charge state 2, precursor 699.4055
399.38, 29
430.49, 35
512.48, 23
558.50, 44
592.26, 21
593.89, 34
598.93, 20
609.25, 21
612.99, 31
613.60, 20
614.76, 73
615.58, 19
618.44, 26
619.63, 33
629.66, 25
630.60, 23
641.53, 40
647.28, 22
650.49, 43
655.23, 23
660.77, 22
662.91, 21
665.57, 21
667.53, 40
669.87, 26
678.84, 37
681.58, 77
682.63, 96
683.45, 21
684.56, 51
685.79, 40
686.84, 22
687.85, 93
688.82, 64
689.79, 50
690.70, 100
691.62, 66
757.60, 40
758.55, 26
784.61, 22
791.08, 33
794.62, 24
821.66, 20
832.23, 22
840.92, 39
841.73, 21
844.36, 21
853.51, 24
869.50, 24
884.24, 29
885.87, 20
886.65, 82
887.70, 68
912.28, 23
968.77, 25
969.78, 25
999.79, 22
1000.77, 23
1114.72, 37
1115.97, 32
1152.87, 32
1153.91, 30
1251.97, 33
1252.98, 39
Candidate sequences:
1. VAIDIEQAQALVK 0.99
Explained intensity: 28%
Bonds covered: 10 of 12
Order taken from the database: V1-A2, A10-L11
Peak identities: 399.38 = b4 | 430.49 = y4 | 512.48 = b5 | 558.50 = y5 | 614.76 = y11 2+ | 629.66 = y6 | 641.53 = b6 | 690.70 = precursor-H2O 2+ | 757.60 = y7 | 886.65 = y8 | 968.77 = b9 | 999.79 = y9 | 1114.72 = y10 | 1152.87 = b11 | 1251.97 = b12

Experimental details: The sample material stems from Selaginella moellendorffii. Recorded for this sample: run type: fraction series; material: green tissue; extract: native protein extract, size exclusion chromatography; fraction: SEC fraction 12. The proteins were cleaved with trypsin. Analysis was carried out on Orbitrap Fusion Lumos. Fragments were measured at unit resolution, so match them within 0.5 m/z.